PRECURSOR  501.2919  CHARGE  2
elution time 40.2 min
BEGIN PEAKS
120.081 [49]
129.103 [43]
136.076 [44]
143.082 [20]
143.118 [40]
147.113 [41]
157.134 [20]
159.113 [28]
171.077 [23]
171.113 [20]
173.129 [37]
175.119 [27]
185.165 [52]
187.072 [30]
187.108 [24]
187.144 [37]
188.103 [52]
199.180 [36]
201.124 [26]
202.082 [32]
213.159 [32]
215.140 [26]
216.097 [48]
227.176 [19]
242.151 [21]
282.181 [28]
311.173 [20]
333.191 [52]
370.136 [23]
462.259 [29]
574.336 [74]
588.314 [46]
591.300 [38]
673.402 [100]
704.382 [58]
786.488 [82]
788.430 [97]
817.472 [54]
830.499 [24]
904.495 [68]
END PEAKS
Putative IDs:
1) NTLVLQWK (confidence 99%)
Chemical formula: C47H76N12O12
Theoretical neutral mass: 1000.5706 Da
Mass error: -1.3 ppm
Intensity explained: 32%
Backbone bonds with an ion: 5 of 7
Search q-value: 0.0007
Stretches of unproven order: N1-T2, L5-Q6
Matched peaks:
| m/z | ion |
|---|---|
| 147.113 | y1 |
| 333.191 | y2 |
| 574.336 | y4 |
| 673.402 | y5 |
| 786.488 | y6 |
| 216.097 | b2 |
| 129.103 | y1-H2O |
| 311.173 | b3-H2O |
| 188.103 | a2 |
Probable second peptide in the scan: VSILESLDK, 2+, precursor 502.29. Ions: b2 187.108, y4 462.259, y5 591.300, y6 704.382, y8 904.495

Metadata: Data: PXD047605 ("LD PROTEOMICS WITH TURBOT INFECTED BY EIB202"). Sample organism: Scophthalmus maximus. Enzyme used for proteolysis: trypsin. Instrument and fragmentation method: Q Exactive HF, HCD.